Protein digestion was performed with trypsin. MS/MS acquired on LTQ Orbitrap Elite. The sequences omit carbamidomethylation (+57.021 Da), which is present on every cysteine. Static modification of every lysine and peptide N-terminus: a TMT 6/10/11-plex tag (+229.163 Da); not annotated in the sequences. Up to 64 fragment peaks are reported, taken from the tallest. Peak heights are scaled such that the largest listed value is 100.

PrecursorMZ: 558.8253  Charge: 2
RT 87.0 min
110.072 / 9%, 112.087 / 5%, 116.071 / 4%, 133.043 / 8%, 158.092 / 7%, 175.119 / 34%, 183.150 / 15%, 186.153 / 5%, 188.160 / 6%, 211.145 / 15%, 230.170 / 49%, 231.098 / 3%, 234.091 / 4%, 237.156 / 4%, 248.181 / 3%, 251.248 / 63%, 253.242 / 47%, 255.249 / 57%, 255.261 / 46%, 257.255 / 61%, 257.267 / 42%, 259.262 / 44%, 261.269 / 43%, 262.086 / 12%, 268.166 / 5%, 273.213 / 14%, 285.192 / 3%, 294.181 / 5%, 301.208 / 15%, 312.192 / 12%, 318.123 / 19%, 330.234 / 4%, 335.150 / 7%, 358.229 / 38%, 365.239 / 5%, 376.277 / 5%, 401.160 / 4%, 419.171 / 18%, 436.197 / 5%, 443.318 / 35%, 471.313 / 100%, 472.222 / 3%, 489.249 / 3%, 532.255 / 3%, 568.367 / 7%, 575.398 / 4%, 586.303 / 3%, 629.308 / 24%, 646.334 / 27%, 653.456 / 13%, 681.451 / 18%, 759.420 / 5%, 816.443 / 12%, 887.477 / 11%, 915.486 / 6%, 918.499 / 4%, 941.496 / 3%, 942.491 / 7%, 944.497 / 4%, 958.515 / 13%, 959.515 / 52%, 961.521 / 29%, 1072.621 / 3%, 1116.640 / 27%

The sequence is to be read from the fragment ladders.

The neutral mass of the precursor (m/z 558.8253, 2+) is 1115.636 Da.

Reading from the C-terminal end, the y series starts at water plus a proton (19.018):
y1 175.119: +156.101 = R
y2 335.150: +160.031 = C(+57.02)
y3 436.197: +101.047 = T
y5 646.334: +210.137 = a gap that fits L/I + P (order open)
y6 759.420: +113.086 = L/I
y7 816.443: +57.023 = G
Step from the last y ion to MH+: 300.20 = A with the terminal +229.16

Reading from the N-terminal end, the b series starts at a proton (1.007):
b1 301.208: +300.201 = A with the terminal +229.16
b2 358.229: +57.021 = G
b3 471.313: +113.084 = L/I
b4 568.367: +97.054 = P
b5 681.451: +113.084 = L/I
From the last b ion up to MH+ less water: 417.18 = an unassigned stretch

The match is AGLPLTCR (calculated mass 1115.632 Da). Caveat: nothing in these steps tells L from I.

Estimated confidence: 99%
Explained peaks:
ion	m/z
Imm-R-NH3	112.087
Imm-C(cam)	133.043
y1-NH3	158.092
y1	175.119
tag ion	230.170
int. GLP	268.166
a1	273.213
int. PLT-H2O	294.181
b1	301.208
int. PLT	312.192
y2-NH3	318.123
a2	330.234
y2	335.150
b2	358.229
y3-NH3	419.171
y3	436.197
a3	443.318
b3	471.313
int. PLTC	472.222
y4-NH3	532.255
b4	568.367
y5-NH3	629.308
y5	646.334
a5	653.456
b5	681.451
y6	759.420
y7	816.443
precursor	1116.640